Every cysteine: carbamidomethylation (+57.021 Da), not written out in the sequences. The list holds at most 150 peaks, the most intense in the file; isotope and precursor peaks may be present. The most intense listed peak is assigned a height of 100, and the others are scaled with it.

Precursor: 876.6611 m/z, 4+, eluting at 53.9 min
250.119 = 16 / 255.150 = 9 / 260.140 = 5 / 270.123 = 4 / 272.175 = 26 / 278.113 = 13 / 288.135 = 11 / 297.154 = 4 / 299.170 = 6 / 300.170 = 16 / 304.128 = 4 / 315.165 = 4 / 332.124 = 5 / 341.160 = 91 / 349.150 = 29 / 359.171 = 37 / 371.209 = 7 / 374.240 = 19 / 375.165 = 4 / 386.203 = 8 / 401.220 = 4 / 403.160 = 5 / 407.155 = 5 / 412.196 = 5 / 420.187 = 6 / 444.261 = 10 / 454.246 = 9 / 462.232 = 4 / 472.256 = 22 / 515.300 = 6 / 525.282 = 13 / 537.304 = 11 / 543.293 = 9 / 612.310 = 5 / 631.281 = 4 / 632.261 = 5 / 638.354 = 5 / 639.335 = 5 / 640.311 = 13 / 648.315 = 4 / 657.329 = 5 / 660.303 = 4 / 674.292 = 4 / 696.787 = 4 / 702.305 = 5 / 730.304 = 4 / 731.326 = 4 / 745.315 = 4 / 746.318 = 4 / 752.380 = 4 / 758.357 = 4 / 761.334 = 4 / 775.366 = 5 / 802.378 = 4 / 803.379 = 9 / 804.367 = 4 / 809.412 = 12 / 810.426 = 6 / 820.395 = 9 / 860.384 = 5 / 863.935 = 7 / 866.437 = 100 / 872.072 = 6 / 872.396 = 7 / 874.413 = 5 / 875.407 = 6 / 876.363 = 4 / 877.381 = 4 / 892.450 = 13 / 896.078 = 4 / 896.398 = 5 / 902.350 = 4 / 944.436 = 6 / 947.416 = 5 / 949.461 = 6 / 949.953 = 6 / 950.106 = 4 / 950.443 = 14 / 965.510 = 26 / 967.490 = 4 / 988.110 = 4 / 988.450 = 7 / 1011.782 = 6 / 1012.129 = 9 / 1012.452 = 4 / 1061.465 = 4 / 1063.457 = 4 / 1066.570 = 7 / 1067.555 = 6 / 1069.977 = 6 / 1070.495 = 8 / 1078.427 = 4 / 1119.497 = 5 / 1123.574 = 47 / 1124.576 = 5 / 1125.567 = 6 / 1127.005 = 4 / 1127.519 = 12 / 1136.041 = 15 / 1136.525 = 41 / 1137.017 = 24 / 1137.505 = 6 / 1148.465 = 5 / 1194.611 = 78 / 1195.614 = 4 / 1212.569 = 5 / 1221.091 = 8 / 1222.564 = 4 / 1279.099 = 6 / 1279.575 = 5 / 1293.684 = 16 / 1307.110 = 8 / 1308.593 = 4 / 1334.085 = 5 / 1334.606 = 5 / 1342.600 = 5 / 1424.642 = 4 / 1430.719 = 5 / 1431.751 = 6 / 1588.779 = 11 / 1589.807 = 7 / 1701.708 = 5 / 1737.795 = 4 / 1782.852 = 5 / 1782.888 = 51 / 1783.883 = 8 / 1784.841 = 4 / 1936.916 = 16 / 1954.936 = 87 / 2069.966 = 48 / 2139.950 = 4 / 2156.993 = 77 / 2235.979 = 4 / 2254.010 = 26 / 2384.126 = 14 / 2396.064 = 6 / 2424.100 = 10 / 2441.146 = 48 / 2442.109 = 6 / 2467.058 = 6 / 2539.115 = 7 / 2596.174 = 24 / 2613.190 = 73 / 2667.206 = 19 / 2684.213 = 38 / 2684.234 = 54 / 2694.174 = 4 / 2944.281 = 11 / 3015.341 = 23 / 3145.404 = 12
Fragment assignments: none
Assignment: not identified

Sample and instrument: Organism: Sordaria macrospora. Recorded for this sample: strain: R19027 (wild type); genotype: wild type; genome: PRJNA391581; material: mycelium; time: 7 days; medium: BMM liquid medium; method: trypsin digestion, pH 8. Protease used: trypsin.